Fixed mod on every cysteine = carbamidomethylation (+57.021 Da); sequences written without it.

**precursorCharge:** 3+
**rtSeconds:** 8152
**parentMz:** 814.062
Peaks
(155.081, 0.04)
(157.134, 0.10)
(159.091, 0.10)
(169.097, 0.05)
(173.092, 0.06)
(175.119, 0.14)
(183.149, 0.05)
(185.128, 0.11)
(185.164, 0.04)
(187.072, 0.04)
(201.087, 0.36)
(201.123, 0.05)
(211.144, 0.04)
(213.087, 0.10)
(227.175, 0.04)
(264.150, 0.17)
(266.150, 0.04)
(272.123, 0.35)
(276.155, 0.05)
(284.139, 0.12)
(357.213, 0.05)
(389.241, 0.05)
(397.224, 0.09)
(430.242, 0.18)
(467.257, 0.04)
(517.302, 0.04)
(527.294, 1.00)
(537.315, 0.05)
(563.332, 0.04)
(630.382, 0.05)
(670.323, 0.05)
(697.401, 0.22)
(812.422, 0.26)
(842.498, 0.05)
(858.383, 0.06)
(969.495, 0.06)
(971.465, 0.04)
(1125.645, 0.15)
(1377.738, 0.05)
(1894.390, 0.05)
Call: SDAPWLSVIGMGEDGLDGLPPASR, probable
PTMs: none
Theoretical neutral mass: 2439.1740 Da
Intensity explained: 59%
Backbone bonds with an ion: 7 of 23
Organism: Ruegeria pomeroyi
Order not fixed by the main ion series: S1-L6, S7-I9, G10-L16, G18-L19, P21-S23
Peak labels: 159.091 [imm W], 169.097 [internal-AP], 175.119 [y1], 183.149 [internal-LP-CO], 187.072 [internal-DA], 201.123 [internal-LS], 211.144 [internal-LP], 264.150 [y5++], 266.150 [internal-PPA], 284.139 [internal-PW], 357.213 [internal-SVIG], 397.224 [internal-PWL], 430.242 [y4], 527.294 [y5], 670.323 [b6], 697.401 [y7], 812.422 [y8], 969.495 [b9]

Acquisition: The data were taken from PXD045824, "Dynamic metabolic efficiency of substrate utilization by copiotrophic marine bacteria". Organisms in this study: Alteromonas macleodii and Ruegeria pomeroyi DSS-3. Conditions of this sample: strain: DSS-3; material: cells; medium: acetate. Protein cleavage by trypsin. Instrument for these spectra: Orbitrap Fusion.